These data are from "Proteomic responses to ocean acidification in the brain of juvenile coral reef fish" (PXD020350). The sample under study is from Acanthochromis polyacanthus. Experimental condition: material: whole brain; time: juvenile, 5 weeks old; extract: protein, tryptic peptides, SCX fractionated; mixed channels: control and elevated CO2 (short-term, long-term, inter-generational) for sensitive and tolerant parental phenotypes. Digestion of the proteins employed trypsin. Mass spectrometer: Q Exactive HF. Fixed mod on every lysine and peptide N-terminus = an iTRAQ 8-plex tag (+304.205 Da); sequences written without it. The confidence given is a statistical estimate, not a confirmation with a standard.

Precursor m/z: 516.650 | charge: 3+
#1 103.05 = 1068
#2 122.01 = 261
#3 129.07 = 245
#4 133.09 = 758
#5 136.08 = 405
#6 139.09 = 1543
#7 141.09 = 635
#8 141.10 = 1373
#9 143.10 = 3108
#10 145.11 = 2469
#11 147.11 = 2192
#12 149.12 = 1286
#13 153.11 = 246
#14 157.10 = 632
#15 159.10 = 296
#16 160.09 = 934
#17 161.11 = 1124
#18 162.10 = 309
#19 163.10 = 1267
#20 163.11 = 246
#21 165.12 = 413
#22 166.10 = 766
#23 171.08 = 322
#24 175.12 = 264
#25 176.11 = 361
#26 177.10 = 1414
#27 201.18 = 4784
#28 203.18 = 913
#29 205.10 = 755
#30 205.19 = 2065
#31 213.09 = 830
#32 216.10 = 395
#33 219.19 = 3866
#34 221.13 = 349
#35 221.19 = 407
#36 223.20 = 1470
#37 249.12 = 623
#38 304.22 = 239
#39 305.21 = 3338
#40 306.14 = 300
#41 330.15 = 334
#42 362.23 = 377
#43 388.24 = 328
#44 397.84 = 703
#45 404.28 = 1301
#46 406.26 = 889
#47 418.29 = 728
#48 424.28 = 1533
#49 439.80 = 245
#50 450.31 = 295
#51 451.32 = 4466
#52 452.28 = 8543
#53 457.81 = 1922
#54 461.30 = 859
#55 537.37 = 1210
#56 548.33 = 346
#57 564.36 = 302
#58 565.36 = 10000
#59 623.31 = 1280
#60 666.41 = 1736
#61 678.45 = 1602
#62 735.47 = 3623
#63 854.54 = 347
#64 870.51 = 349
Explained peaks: 451.32 = y1+ | 666.41 = y3+ | 870.51 = y5+ | 452.28 = b1+ | 565.36 = b2+ | 678.45 = b3+ | 735.47 = b4+ | 548.33 = y2-NH3+ | 424.28 = a1+ | 537.37 = a2+ | 306.14 = internal GFT | 305.21 = intact tag
Best hit: FLLGFTNK
Posterior probability: 99%
Calculated monoisotopic mass: 1546.9333 Da
Intensity explained: 42%
Bonds covered: 6 of 7
Organism: Acanthochromis polyacanthus
Precursor neutral mass: 1546.928 Da